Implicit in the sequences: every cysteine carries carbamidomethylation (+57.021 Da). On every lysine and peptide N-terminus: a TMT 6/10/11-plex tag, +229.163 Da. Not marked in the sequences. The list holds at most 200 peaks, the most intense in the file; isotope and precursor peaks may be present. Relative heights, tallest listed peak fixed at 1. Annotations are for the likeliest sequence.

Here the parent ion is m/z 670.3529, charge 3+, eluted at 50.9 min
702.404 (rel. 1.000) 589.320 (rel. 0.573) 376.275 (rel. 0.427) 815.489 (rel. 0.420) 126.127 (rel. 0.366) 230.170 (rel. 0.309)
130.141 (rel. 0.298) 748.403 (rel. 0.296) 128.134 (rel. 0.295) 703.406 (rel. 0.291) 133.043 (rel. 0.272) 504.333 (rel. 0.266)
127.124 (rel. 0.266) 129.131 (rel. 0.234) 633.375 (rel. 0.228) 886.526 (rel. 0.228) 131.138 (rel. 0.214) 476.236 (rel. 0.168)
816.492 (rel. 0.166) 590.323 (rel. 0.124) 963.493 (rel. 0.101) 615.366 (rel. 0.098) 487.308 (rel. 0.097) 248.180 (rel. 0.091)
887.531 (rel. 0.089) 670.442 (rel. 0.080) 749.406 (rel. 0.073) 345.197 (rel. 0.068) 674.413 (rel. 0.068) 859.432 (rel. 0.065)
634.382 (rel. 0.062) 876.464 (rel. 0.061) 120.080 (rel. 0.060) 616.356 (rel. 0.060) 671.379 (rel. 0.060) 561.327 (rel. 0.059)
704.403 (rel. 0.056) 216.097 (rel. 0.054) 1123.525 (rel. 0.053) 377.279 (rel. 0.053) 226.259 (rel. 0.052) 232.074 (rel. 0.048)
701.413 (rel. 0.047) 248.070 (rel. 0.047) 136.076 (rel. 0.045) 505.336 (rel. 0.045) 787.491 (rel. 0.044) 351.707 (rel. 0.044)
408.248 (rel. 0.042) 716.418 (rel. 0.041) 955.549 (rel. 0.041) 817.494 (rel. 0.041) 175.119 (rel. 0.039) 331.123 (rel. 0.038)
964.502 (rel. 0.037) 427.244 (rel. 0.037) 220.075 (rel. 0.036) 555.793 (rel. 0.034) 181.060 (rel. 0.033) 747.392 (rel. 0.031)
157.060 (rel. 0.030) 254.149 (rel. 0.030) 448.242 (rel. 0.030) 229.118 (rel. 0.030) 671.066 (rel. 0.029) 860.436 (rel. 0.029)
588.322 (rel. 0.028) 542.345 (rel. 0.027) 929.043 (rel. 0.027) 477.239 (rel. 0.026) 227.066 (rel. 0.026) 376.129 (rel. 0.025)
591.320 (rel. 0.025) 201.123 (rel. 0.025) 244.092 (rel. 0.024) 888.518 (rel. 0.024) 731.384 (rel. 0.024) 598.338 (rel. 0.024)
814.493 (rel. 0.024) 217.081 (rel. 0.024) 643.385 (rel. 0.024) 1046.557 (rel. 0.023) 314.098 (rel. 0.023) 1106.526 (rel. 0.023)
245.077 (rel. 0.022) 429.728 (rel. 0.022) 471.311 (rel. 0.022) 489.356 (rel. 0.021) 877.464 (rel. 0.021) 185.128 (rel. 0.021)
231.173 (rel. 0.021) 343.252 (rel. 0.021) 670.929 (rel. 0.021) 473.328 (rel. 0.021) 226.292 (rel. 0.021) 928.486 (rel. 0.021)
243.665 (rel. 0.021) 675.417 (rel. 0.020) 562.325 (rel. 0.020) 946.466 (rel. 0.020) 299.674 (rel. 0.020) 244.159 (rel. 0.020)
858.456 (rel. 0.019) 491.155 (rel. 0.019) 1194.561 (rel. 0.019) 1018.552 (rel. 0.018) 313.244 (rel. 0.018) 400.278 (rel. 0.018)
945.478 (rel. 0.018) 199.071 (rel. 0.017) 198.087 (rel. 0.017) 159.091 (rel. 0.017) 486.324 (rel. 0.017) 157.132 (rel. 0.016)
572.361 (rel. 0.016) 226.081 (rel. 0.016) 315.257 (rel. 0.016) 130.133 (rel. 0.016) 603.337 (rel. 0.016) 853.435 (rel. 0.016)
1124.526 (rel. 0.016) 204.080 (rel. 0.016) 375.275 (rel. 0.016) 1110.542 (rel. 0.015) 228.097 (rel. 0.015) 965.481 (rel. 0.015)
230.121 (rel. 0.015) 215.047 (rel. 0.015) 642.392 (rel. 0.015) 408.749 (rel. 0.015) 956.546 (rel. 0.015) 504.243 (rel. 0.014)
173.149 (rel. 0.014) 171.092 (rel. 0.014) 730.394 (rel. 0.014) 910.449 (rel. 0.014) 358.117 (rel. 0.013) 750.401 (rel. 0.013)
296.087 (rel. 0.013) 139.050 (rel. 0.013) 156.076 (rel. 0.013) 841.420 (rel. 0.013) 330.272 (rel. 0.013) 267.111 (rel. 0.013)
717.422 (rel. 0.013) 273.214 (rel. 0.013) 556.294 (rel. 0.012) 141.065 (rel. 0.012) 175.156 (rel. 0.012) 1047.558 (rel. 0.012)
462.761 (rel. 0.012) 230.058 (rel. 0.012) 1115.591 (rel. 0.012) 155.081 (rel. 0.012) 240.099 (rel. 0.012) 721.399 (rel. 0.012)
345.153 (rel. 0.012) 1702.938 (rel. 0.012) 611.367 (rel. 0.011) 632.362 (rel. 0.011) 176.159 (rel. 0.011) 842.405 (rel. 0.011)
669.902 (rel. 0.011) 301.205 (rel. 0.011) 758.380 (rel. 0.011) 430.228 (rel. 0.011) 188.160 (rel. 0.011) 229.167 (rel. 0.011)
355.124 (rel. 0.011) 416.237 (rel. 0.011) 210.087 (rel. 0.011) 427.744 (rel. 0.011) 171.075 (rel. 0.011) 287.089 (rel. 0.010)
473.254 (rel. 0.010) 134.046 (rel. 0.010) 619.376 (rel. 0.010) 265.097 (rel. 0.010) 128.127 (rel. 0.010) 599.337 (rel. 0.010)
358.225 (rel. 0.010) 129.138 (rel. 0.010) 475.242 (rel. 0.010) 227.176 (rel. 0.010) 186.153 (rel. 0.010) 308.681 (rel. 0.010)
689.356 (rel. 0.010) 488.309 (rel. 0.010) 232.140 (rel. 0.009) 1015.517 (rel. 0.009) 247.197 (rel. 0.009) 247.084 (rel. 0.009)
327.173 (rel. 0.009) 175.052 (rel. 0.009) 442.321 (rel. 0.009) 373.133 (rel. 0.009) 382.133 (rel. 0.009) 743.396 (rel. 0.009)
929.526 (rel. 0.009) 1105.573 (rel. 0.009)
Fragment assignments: {"376.28": "y1", "504.33": "y2", "633.38": "y3", "748.40": "y4", "876.46": "y5", "963.49": "y6", "1123.53": "y7", "1194.56": "y8", "345.20": "b1", "476.24": "b2", "589.32": "b3", "702.40": "b4", "815.49": "b5", "886.53": "b6", "1046.56": "b7", "486.32": "y2-H2O", "487.31": "y2-NH3", "244.16": "y2-NH3(2+)", "615.37": "y3-H2O", "308.68": "y3-NH3(2+)", "730.39": "y4-H2O", "858.46": "y5-H2O", "859.43": "y5-NH3", "429.73": "y5-H2O(2+)", "945.48": "y6-H2O", "946.47": "y6-NH3", "448.24": "a2", "561.33": "a3", "674.41": "a4", "787.49": "a5", "157.13": "int LA-CO", "185.13": "int LA", "198.09": "int SQ-H2O", "204.08": "int AC-CO", "216.10": "int SQ", "217.08": "int DE-CO", "220.08": "int CS-CO", "227.07": "int DE-H2O", "227.18": "int LL", "230.06": "int CS-H2O", "232.07": "int AC", "244.09": "int QD", "245.08": "int DE", "248.07": "int CS", "331.12": "int SQD", "355.12": "int QDE-H2O", "358.12": "int CSQ-H2O", "373.13": "int QDE", "376.13": "int CSQ", "491.16": "int CSQD", "133.04": "immonium C(cam)", "230.17": "cleaved tag", "126.13": "tag reporter", "127.12": "tag reporter", "128.13": "tag reporter", "128.13": "tag reporter", "129.13": "tag reporter", "129.14": "tag reporter", "130.13": "tag reporter", "130.14": "tag reporter", "131.14": "tag reporter", "134.05": "immonium C(cam) isotope", "231.17": "cleaved tag isotope", "377.28": "y1 isotope", "430.23": "y5-H2O(2+) isotope", "477.24": "b2 isotope", "488.31": "y2-NH3 isotope", "505.34": "y2 isotope", "562.33": "a3 isotope", "590.32": "b3 isotope", "634.38": "y3 isotope", "675.42": "a4 isotope", "703.41": "b4 isotope", "704.40": "b4 2nd isotope", "749.41": "y4 isotope", "816.49": "b5 isotope", "817.49": "b5 2nd isotope", "860.44": "y5-NH3 isotope", "877.46": "y5 isotope", "887.53": "b6 isotope", "964.50": "y6 isotope", "1047.56": "b7 isotope", "1124.53": "y7 isotope"}
What it could be:
#1 DMLLLACSQDEQK | 99%
Modified residues: only the fixed ones | Calculated monoisotopic mass: 2008.0375 Da | Precursor mass error: -0.3 ppm | Intensity explained: 78% | Bond coverage: 12 of 12 | Neutral mass: 2008.037 Da | Residues the ladder does not order: none

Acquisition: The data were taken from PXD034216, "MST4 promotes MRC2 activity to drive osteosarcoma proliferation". Organism(s): Homo sapiens. Conditions of this sample: strain: SaOS-2; material: osteosarcoma cells; tmt mix: MST4 overexpression and empty vector control, three replicates each. Enzyme used for proteolysis: trypsin. How were the spectra acquired? On Orbitrap Fusion, using HCD.